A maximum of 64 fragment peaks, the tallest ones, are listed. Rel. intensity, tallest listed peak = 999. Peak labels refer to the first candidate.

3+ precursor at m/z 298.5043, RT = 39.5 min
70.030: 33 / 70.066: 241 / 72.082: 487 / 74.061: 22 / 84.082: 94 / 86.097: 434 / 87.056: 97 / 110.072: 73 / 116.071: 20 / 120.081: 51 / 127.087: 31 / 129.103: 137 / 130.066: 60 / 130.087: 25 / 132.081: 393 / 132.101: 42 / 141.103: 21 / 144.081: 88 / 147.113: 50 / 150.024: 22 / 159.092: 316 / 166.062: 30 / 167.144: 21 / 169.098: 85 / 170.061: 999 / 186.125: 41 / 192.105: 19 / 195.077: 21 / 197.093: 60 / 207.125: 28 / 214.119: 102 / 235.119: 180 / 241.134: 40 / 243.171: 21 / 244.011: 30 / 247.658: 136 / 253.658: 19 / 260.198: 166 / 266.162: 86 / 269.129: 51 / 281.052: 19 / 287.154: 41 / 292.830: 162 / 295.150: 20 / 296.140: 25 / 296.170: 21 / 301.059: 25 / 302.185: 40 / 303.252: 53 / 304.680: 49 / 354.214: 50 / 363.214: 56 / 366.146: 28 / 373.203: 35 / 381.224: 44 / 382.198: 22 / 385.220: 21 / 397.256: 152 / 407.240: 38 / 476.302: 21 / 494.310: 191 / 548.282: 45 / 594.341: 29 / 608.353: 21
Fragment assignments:
m/z 132.101: y(1) +L
m/z 260.198: y(2) +K
m/z 397.256: y(3) +H
m/z 494.310: y(4) +P
m/z 247.658: y(4)++
m/z 608.353: y(5) +N
m/z 304.680: y(5)++
m/z 354.214: y(6)++ +V
m/z 243.171: y(2)-NH3
m/z 476.302: y(4)-H2O
m/z 296.170: y(5)-NH3++
m/z 292.830: prec-NH3+++
m/z 186.125: VN-CO internal
m/z 207.125: PH-CO internal
m/z 214.119: VN internal
m/z 235.119: PH internal
m/z 266.162: HK internal
m/z 363.214: PHK internal
m/z 70.066: immonium P
m/z 72.082: immonium V
m/z 84.082: immonium K-NH3
m/z 86.097: immonium L/I
m/z 87.056: immonium N
m/z 110.072: immonium H
m/z 159.092: immonium W
Candidate: WVNPHKL
Certainty: near certain, 99%
PTMs: none
Chemical formula: C43H64N12O9
Precursor mass error: -1.0 ppm
Explained intensity: 54%
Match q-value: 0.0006
Source protein: Glucose-6-phosphate 1-dehydrogenase (G6PD, P11413)
Taxon: Homo sapiens
Neutral mass: 892.491 Da
Residues whose order the peaks leave open: none

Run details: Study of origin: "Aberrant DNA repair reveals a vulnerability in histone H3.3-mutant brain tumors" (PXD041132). The analysed material came from Homo sapiens. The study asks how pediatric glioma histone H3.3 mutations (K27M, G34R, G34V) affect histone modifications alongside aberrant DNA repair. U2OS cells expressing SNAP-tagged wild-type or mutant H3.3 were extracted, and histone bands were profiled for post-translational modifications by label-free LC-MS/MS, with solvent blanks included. Proteolytic enzyme: trypsin. These are HCD spectra acquired on Q Exactive HF.